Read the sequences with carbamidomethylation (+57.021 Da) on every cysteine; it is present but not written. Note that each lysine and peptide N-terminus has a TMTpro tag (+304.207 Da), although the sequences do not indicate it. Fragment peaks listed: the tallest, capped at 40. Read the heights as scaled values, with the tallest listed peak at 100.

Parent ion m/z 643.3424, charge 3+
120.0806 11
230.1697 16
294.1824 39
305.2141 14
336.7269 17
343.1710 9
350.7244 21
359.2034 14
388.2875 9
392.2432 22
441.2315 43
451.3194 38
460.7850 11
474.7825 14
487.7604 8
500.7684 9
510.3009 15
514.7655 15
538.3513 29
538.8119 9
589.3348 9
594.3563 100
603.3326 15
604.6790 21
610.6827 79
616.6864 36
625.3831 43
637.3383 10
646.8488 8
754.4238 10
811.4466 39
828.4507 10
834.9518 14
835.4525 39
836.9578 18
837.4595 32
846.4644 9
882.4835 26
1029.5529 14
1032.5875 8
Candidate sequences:
* RGS[Phospho]LTFAGESSK (almost certain)
Precursor mass error: -0.4 ppm
Bond coverage: 8 of 11
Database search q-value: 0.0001
Neutral mass: 1927.005 Da
Order not shown by the fragments: R1-S3, L4-T5
Identified fragments: 120.0806 [immonium F], 294.1824 [b3-H3PO4 2+], 305.2141 [tag ion], 343.1710 [b3 2+], 350.7244 [b4-H3PO4 2+], 441.2315 [b5-H2O 2+], 451.3194 [y1], 474.7825 [b6-H3PO4 2+], 510.3009 [b7-H3PO4 2+], 514.7655 [b6-H2O 2+], 538.3513 [y2], 538.8119 [b8-H3PO4 2+], 603.3326 [b9-H3PO4 2+], 610.6827 [parent-H3PO4 3+], 625.3831 [y3], 637.3383 [parent-H2O 3+], 646.8488 [b10-H3PO4 2+], 754.4238 [y4], 811.4466 [y5], 882.4835 [y6], 1029.5529 [y7]

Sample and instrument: The biological source of the sample is Mus musculus. Pancreas ground under liquid nitrogen, lysed with SDC, S-trap tryptic digestion, TMTpro 16-plex labelling, Fe-NTA phosphopeptide enrichment, nanoLC Orbitrap Fusion Lumos with FAIMS, DDA hrMS2. Sample details: material: pancreas tissue; extract: phosphopeptide enrichment (Fe-NTA). Digestion protease: trypsin. Which instrument and fragmentation? Orbitrap Fusion Lumos and HCD.